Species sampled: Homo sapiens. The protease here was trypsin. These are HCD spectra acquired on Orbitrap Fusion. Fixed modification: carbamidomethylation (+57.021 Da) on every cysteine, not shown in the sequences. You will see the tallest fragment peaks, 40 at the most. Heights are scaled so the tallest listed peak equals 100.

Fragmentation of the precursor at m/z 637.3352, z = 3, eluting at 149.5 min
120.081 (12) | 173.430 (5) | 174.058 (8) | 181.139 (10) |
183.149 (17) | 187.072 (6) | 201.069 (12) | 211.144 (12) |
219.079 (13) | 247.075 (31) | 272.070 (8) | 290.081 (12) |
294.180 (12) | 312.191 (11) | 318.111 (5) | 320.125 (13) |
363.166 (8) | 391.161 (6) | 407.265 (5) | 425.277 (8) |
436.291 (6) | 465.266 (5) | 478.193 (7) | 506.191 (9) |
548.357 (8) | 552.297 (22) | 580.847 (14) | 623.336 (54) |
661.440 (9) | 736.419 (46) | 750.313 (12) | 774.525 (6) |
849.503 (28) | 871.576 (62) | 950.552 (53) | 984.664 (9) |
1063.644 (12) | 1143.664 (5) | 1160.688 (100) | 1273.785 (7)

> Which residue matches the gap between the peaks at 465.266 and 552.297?
Gap 87.031: serine (S), residue mass 87.032.

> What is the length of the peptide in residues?
17 residues in total.

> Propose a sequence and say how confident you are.
MDADGFLPITLIASFHR[+6.0201] (secure)

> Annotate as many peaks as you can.
181.139 is y1; 465.266 is y3; 552.297 is y4; 623.336 is y5; 736.419 is y6; 849.503 is y7; 950.552 is y8; 1063.644 is y9; 1160.688 is y10; 580.847 is y10++; 247.075 is b2; 318.111 is b3; 750.313 is b7; 1143.664 is y10-NH3; 219.079 is a2; 183.149 is internal-LP-CO; 187.072 is internal-DA; 211.144 is internal-LP; 294.180 is internal-PIT-H2O; 312.191 is internal-PIT; 320.125 is internal-DGF; 391.161 is internal-ADGF; 425.277 is internal-LPIT; 120.081 is imm(F)